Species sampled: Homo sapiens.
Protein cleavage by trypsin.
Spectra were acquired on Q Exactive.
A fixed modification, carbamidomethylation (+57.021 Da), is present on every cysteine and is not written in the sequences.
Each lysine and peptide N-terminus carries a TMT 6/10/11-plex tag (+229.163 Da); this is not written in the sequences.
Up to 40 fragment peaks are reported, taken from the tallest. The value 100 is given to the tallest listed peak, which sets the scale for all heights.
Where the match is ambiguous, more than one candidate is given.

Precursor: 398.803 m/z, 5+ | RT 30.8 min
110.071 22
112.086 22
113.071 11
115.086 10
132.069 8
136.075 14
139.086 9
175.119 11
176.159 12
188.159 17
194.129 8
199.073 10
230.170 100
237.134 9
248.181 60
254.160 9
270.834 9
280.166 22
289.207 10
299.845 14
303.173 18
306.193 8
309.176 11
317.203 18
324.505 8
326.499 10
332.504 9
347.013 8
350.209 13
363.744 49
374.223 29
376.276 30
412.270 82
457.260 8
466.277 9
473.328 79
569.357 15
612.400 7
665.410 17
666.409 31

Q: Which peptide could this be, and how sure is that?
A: SGM(ox)RS(ph)RS(ph)PPRPK, probability 0.95

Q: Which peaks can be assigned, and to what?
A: 112.086 immonium R-17; 230.170 intact tag; 289.207 a1; 317.203 b1; 363.744 y4^2; 374.223 b2; 376.276 y1; 412.270 y5^2; 457.260 b3-64; 473.328 y2; 612.400 y3-17

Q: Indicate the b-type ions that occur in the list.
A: b1 and b2.

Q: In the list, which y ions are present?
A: y1, y2, y4 and y5.

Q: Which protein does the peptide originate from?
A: Splicing factor Cactin (CACTIN, Q8WUQ7), residues 67 to 78.

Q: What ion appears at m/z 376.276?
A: At m/z 376.276: y1, corresponding to the last residue (K), charge 1+.